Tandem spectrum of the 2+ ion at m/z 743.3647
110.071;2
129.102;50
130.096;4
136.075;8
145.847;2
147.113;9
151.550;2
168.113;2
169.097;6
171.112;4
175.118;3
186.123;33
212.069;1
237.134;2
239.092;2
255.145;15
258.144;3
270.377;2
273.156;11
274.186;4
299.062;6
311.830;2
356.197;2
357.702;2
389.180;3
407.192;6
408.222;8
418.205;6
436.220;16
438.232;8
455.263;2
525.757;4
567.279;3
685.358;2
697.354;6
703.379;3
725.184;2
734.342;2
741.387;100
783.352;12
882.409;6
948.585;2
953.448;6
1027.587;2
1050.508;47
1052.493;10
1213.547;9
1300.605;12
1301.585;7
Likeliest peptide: GKSYPAVSEEYQK, 99%
PTMs: none
Molecular formula: C66H100N16O23
Calculated monoisotopic mass: 1484.7147 Da
Precursor mass error: +0.1 ppm
Matched intensity: 60%
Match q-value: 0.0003
Measured neutral mass: 1484.715 Da
Order not shown by the fragments: G1-K2, S8-E9, Y11-Q12
Annotation:
y1+ 147.113
y3+ 438.232
y4+ 567.279
y6+ 783.352
y7+ 882.409
y8+ 953.448
y9+ 1050.508
y9++ 525.757
y11+ 1300.605
b2+ 186.123
b3+ 273.156
b4+ 436.220
b7+ 703.379
y1-H2O+ 129.102
y2-NH3+ 258.144
b2-H2O+ 168.113
b2-NH3+ 169.097
b3-H2O+ 255.145
b4-H2O+ 418.205
b7-H2O+ 685.358
a4+ 408.222
int(AV) 171.112
imm(Y) 136.075

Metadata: Origin (species): Musa AAB Group. Proteins were proteolysed with trypsin. These spectra were measured on Q Exactive.